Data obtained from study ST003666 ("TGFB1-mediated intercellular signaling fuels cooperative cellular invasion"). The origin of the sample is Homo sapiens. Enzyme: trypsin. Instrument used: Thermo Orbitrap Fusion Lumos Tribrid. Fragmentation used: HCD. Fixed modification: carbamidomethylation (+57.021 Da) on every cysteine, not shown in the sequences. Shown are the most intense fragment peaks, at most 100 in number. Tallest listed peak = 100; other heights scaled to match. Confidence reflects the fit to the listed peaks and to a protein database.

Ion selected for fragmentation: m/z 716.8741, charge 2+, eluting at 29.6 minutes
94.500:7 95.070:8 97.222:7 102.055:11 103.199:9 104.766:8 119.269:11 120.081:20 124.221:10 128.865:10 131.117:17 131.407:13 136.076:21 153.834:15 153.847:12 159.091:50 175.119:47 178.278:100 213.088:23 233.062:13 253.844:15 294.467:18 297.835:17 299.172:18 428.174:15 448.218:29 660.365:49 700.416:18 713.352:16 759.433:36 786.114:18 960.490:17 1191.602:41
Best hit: IQGPDYVLVASDR
Reliability: high
Formula: C63H101N17O21 | Precursor error: -1.5 ppm | Intensity explained: 34% | Cleavages seen: 6 of 12 | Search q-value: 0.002 | Protein: Proteasome subunit beta type-2 (PSMB2, P49721) | Location: 7-19 | Taxon: Homo sapiens | Termini: one end was not made by the enzyme | Order not fixed by the main ion series: I1-Q2, P4-Y6, L8-V9, A10-D12
Annotation:
  175.119 y_1+
  448.218 y_4+
  660.365 y_6+
  759.433 y_7+
  1191.602 y_11+
  299.172 b_3+
  136.076 Y immonium